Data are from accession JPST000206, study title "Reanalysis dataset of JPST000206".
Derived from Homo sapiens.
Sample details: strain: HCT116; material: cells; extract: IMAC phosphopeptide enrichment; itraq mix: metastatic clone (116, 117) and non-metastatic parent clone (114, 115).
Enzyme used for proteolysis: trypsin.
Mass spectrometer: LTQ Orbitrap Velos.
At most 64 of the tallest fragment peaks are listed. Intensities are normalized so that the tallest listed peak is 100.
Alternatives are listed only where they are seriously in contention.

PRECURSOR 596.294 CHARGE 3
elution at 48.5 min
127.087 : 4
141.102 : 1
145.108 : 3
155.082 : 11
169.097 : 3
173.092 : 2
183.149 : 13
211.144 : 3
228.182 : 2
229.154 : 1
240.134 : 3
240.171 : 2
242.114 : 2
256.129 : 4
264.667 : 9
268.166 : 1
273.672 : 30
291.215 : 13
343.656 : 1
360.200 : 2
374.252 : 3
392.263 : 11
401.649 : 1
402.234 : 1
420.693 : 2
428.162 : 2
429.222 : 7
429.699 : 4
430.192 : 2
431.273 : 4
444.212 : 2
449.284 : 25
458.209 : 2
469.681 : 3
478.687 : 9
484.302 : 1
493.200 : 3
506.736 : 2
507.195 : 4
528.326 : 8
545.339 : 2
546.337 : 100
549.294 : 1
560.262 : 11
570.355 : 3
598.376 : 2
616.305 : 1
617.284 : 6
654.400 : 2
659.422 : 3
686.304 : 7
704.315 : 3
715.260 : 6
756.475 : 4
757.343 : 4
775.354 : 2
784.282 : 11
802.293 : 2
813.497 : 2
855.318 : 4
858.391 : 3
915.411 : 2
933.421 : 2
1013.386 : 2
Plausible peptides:
#1 [+144.1021]-TNS[+79.9663]MGSATGPLPGTK[+144.1021] | almost certain, 98%
Modified residues: an iTRAQ 4-plex tag on the N-terminus, phosphorylation on S3 and an iTRAQ 4-plex tag on K15; Molecular formula: C66[13C]6H124N19[15N]2O27PS; Calculated mass: 1785.8576 Da; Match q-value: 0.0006; Source protein: Zinc finger protein 609 (ZNF609, O15014); Residues: 465-479; Species: Homo sapiens; Neutral mass: 1785.860 Da
Annotated peaks:
  127.09 int GP-CO
  145.11 tag ion
  155.08 int GP
  173.09 int AT
  183.15 int PL-CO
  211.14 int PL
  256.13 int TGP
  264.67 y4-H2O++
  268.17 int GPL
  273.67 y4++
  291.22 y1
  360.20 b2
  374.25 y2-H2O
  392.26 y2
  429.22 b3-H3PO4
  431.27 y3-H2O
  449.28 y3
  528.33 y4-H2O
  546.34 y4
  560.26 b4-H3PO4
  617.28 b5-H3PO4
  659.42 y5
  704.32 b6-H3PO4
  715.26 b5
  756.48 y6
  775.35 b7-H3PO4
  784.28 b6-H2O
  802.29 b6
  813.50 y7
  855.32 b7-H2O
  933.42 b9-H3PO4
  1013.39 b9-H2O